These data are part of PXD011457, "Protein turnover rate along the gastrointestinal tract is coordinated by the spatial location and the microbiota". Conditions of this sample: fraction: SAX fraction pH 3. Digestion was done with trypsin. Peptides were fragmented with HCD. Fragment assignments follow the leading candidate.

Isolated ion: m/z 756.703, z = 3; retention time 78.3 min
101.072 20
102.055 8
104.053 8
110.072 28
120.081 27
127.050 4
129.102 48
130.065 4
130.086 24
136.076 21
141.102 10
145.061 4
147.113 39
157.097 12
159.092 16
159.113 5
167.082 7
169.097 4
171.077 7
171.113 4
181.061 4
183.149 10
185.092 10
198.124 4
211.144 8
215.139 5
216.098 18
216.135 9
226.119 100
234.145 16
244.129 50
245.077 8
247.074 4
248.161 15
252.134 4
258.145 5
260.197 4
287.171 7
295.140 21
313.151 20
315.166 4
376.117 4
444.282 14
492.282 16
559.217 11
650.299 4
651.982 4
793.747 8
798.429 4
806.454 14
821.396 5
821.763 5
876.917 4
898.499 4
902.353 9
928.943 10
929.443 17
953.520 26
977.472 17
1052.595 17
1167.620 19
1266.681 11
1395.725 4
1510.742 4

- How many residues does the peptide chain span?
  Peptide length = 21 residues.

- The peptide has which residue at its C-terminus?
  That is lysine (K).

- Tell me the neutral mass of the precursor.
  The expression (m/z − 1.00728) × 3 evaluates to 2267.087 Da.

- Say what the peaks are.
  - Imm-Q, 101.072
- Imm-E, 102.055
- Imm-M, 104.053
- Imm-F, 120.081
- b2-H2O, 127.050
- y1-H2O, 129.102
- y1-NH3, 130.086
- int AP-CO, 141.102
- b2, 145.061
- y1, 147.113
- int PS-CO, 157.097
- int PS-H2O, 167.082
- int AP, 169.097
- int VA, 171.113
- int PS, 185.092
- int SQ, 216.098
- a3, 216.135
- b3-H2O, 226.119
- b3, 244.129
- int DE, 245.077
- int MD, 247.074
- y2, 248.161
- int SVA, 258.145
- a4, 287.171
- int PSQ-H2O, 295.140
- int PSQ, 313.151
- b4, 315.166
- int MDE, 376.117
- y4, 492.282
- int PSQMD, 559.217
- y7, 806.454
- y14 2+, 821.396
- y15-NH3 2+, 876.917
- y16 2+, 928.943
- y16 2+ 13C, 929.443
- y8, 953.520
- y17 2+, 977.472
- y9, 1052.595
- y10, 1167.620
- y11, 1266.681
- y12, 1395.725
- y13, 1510.742

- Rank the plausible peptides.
  GSVAPSQMDEVDVFSRAPFTK
Confidence: high, 99%

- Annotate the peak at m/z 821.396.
  At m/z 821.396 the ion is y14 2+, which denotes the last 14 residues (MDEVDVFSRAPFTK), charge 2+.

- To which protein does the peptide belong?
  Uncharacterized protein FLJ45252 homolog (Q6PIU9), residues 151 to 171; number of other genes with the same peptide: 1.

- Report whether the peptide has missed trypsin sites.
  1, after R16.

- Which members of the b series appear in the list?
  b2, b3 and b4.